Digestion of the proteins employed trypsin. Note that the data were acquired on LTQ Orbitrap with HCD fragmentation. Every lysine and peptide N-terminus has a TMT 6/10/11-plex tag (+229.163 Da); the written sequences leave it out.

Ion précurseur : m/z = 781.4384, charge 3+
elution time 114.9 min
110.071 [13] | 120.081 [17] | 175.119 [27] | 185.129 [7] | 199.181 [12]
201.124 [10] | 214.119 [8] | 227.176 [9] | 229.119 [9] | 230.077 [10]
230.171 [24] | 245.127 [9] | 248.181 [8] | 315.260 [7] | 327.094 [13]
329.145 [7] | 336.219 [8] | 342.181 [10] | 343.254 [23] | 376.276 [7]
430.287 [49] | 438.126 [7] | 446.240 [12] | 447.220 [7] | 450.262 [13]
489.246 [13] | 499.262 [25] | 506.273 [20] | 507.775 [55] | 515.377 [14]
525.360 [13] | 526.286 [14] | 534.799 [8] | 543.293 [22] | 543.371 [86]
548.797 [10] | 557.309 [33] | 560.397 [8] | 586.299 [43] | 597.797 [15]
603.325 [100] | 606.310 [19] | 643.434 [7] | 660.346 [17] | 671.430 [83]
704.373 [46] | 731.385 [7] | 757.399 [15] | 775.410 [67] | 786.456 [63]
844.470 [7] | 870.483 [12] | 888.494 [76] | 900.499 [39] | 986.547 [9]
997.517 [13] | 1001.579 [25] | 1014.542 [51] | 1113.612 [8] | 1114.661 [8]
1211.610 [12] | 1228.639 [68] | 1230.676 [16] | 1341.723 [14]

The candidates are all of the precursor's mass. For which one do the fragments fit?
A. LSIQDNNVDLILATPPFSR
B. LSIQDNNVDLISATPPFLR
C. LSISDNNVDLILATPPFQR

Option A. Matched b and y ions per candidate: 18 for A, 14 for B and 4 for C.

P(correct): 99%
Assigned peaks:
  603.325 y5
  543.371 b3
  671.430 b4
  888.494 y8
  1228.639 b9
  775.410 y7
  786.456 b5
  1014.542 b7
  430.287 b2
  704.373 y6
  586.299 y5-NH3
  900.499 b6
  175.119 y1
  1001.579 y9
  230.171 intact tag
  343.254 b1
  506.273 y4
  120.081 imm. F
  757.399 y7-H2O
  515.377 a3
  1341.723 b10
  525.360 b3-H2O
  997.517 b7-NH3
  489.246 y4-NH3
  870.483 y8-H2O
  199.181 int. LI-CO
  1211.610 b9-NH3
  230.077 int. DN
  201.124 int. SI
  342.181 int. PPF
  986.547 a7
  227.176 int. LI
  245.127 y2-NH3
  229.119 int. DL
  1113.612 b8
  1114.661 y10
  214.119 int. NV
  643.434 a4
  315.260 a1
  185.129 int. LA
  329.145 int. NVD